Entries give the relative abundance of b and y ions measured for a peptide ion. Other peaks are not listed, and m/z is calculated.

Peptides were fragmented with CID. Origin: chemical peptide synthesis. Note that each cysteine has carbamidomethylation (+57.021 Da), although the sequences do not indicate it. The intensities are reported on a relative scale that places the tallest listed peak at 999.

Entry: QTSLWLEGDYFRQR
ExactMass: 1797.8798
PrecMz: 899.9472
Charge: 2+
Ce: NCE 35
moz: [769.410, 941.459, 785.394, 858.436, 1030.484, 884.437, 741.878, 729.393, 685.336, 471.233, 303.178, 1070.501, 1624.775, 1183.585, 812.891, 616.309, 1496.717, 915.457, 430.230, 1193.547, 606.347, 459.279, 1670.828, 1369.665, 592.296, 535.754, 317.146, 748.862, 1482.749]
rel_int: [999, 333, 170, 166, 154, 145, 69, 69, 60, 55, 48, 43, 43, 42, 40, 38, 28, 26, 24, 24, 21, 17, 17, 15, 12, 12, 11, 4, 2]
label: ["y5", "y7", "y12^2+", "b7", "b9", "y6", "y11^2+", "b6", "y10^2+", "y7^2+", "y2", "y8", "b13", "y9", "b13^2+", "b5", "b12", "b8", "b4", "b10", "y4", "y3", "y13", "y10", "y9^2+", "y8^2+", "b3", "b12^2+", "y11"]

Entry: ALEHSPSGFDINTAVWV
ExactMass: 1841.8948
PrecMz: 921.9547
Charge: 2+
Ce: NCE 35
moz: [1539.744, 863.415, 770.376, 1440.675, 1154.548, 304.166, 720.841, 1268.591, 1041.464, 1369.638, 689.362, 722.347, 685.323, 802.446, 403.234, 538.262, 1305.647, 1392.679, 779.368, 575.319, 474.271, 829.894, 1121.563, 1064.541, 926.437, 451.230, 1208.595, 886.436, 635.315, 1529.738, 521.235, 1658.781, 314.171, 390.188]
rel_int: [999, 772, 388, 209, 181, 136, 125, 81, 70, 66, 38, 35, 28, 25, 25, 22, 20, 17, 15, 13, 13, 12, 10, 9, 9, 7, 6, 6, 5, 2, 1, 1, 1, 1]
label: ["b15", "b16^2+", "b15^2+", "b14", "b11", "y2", "b14^2+", "b12", "b10", "b13", "y6", "b7", "b13^2+", "y7", "y3", "b5", "y12", "y13", "b8", "y5", "y4", "y15^2+", "y10", "y9", "b9", "b4", "y11", "y16^2+", "b6", "y14", "b10^2+", "y15", "b3", "b8^2+"]

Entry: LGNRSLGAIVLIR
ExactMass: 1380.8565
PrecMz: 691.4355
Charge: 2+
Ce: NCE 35
moz: [941.614, 741.498, 1207.752, 981.584, 854.582, 1094.668, 882.516, 613.440, 441.257, 441.761, 500.355, 769.432, 684.477, 547.838, 401.287, 491.296, 427.795, 634.893, 606.383, 641.373, 288.203, 528.289, 604.380, 285.156, 385.219, 371.253, 698.394, 1097.715, 321.190, 471.311]
rel_int: [999, 786, 632, 580, 537, 511, 434, 385, 331, 331, 235, 206, 199, 153, 150, 148, 129, 120, 92, 86, 65, 63, 59, 56, 48, 32, 25, 17, 4, 4]
label: ["y9", "y7", "b12", "b10", "y8", "b11", "b9", "y5", "b4", "b9^2+", "y4", "b8", "y6", "b11^2+", "y3", "b10^2+", "y8^2+", "y12^2+", "y11^2+", "b6", "y2", "b5", "b12^2+", "b3", "b8^2+", "y7^2+", "b7", "y10", "b6^2+", "y9^2+"]

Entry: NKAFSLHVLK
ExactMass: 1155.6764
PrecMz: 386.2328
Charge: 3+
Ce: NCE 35
moz: [457.777, 449.251, 422.258, 248.666, 505.793, 348.724, 496.324, 359.265, 521.824, 696.440, 399.716, 147.113, 661.367, 548.283, 243.145, 260.197, 609.408, 314.182, 305.208, 461.251, 843.509, 331.187, 798.426, 897.494, 231.129, 274.645, 157.595, 180.136, 914.546, 1010.578, 122.076]
rel_int: [999, 482, 466, 460, 452, 420, 391, 370, 334, 322, 236, 150, 148, 143, 132, 128, 111, 98, 82, 62, 29, 15, 15, 11, 10, 9, 9, 7, 7, 1, 1]
label: ["y8^2+", "b8^2+", "y7^2+", "y4^2+", "b9^2+", "y6^2+", "y4", "y3", "y9^2+", "y6", "b7^2+", "y1", "b6", "b5", "b2", "y2", "y5", "b3", "y5^2+", "b4", "y7", "b6^2+", "b7", "b8", "b4^2+", "b5^2+", "b3^2+", "y3^2+", "y8", "b9", "b2^2+"]

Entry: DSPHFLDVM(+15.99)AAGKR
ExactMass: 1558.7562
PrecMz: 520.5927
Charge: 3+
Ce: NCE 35
moz: [374.710, 679.356, 502.310, 562.300, 432.224, 812.357, 488.766, 630.830, 431.272, 360.235, 325.176, 649.345, 175.119, 911.426, 437.178, 565.253, 697.330, 456.217, 584.246, 203.066, 529.734, 251.658, 406.682, 693.330, 600.771, 219.093, 216.140, 300.119, 303.214, 1058.461, 863.440, 748.413, 976.524, 629.282, 1123.593, 1129.498, 292.627, 349.169, 1257.557, 1200.535, 1260.652, 152.111]
rel_int: [999, 820, 696, 676, 549, 342, 341, 289, 265, 250, 168, 144, 143, 127, 100, 97, 78, 72, 65, 63, 48, 42, 33, 31, 30, 28, 25, 23, 21, 16, 14, 12, 12, 8, 7, 7, 4, 3, 2, 2, 1, 1]
label: ["y7^2+", "y12^2+", "y5", "y10^2+", "y8^2+", "b7", "y9^2+", "y11^2+", "y4", "y3", "y6^2+", "y6", "y1", "b8", "b4", "b10^2+", "b6", "b8^2+", "b5", "b2", "b9^2+", "y5^2+", "b7^2+", "b13^2+", "b11^2+", "b4^2+", "y4^2+", "b3", "y2", "b9", "y8", "y7", "y9", "b12^2+", "y10", "b10", "b5^2+", "b6^2+", "b12", "b11", "y11", "y2^2+"]

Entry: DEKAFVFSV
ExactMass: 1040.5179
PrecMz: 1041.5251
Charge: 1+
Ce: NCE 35
moz: [690.346, 837.414, 924.446, 926.498, 591.277, 797.456, 444.209, 373.172, 669.361, 598.324, 352.187, 451.255]
rel_int: [999, 964, 595, 437, 314, 193, 112, 38, 28, 27, 20, 2]
label: ["b6", "b7", "b8", "y8", "b5", "y7", "b4", "b3", "y6", "y5", "y3", "y4"]

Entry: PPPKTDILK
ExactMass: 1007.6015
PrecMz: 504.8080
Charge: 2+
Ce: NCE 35
moz: [456.282, 814.503, 431.755, 407.755, 636.335, 862.503, 373.281, 911.556, 589.356, 195.113, 749.419, 375.213, 260.197, 717.451, 147.113, 420.261, 488.308, 359.229, 521.308, 318.671, 261.158, 295.181, 292.166]
rel_int: [999, 327, 324, 256, 129, 129, 115, 75, 37, 37, 36, 26, 18, 18, 16, 16, 15, 13, 9, 5, 4, 2, 1]
label: ["y8^2+", "y7", "b8^2+", "y7^2+", "b6", "b8", "y3", "y8", "y5", "b2", "b7", "b7^2+", "y2", "y6", "y1", "b4", "y4", "y6^2+", "b5", "b6^2+", "b5^2+", "y5^2+", "b3"]

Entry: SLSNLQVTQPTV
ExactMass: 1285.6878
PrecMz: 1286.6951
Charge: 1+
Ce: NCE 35
moz: [971.516, 742.409, 843.457, 1169.616, 772.420, 643.341, 1068.568, 515.282, 444.245, 644.361, 1086.579, 885.504, 999.547, 545.293]
rel_int: [999, 362, 160, 127, 92, 73, 51, 47, 45, 42, 28, 18, 15, 6]
label: ["b9", "b7", "b8", "b11", "y7", "b6", "b10", "b5", "y4", "y6", "y10", "y8", "y9", "y5"]

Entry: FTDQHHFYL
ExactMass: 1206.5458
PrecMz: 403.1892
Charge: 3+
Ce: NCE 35
moz: [538.733, 457.201, 530.746, 480.222, 132.102, 422.709, 364.150, 295.165, 383.667, 249.123, 766.327, 358.679, 442.234, 579.293, 913.395, 315.138, 290.150, 492.209, 716.352, 629.268, 959.437, 844.410]
rel_int: [999, 335, 265, 204, 130, 111, 88, 62, 58, 34, 15, 11, 11, 10, 9, 6, 5, 4, 4, 2, 1, 1]
label: ["b8^2+", "b7^2+", "y8^2+", "y7^2+", "y1", "y6^2+", "b3", "y2", "b6^2+", "b2", "b6", "y5^2+", "y3", "y4", "b7", "b5^2+", "y4^2+", "b4", "y5", "b5", "y7", "y6"]

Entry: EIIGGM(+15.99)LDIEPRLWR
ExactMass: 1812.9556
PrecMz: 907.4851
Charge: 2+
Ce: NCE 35
moz: [727.390, 727.436, 969.563, 845.407, 842.964, 1087.534, 485.285, 599.341, 729.880, 1639.851, 856.479, 474.282, 730.380, 1084.590, 958.491, 672.858, 617.296, 786.422, 361.198, 701.369, 1340.688, 820.429, 1197.674, 470.261, 1453.772, 542.799, 413.239, 356.218, 1184.587, 1458.752, 1344.709, 630.383, 1571.836, 1401.731, 1684.920]
rel_int: [999, 999, 942, 293, 240, 181, 179, 85, 83, 58, 57, 54, 47, 43, 42, 34, 33, 32, 30, 25, 23, 20, 20, 15, 15, 13, 10, 10, 9, 8, 8, 7, 6, 3, 1]
label: ["b13^2+", "y5", "y7", "b8", "y14^2+", "b10", "y7^2+", "y9^2+", "y12^2+", "b14", "y6", "y3", "b7", "y8", "b9", "y10^2+", "b6", "y13^2+", "y2", "y11^2+", "b12", "b14^2+", "y9", "b5", "b13", "y8^2+", "b4", "b3", "b11", "y12", "y10", "y4", "y13", "y11", "y14"]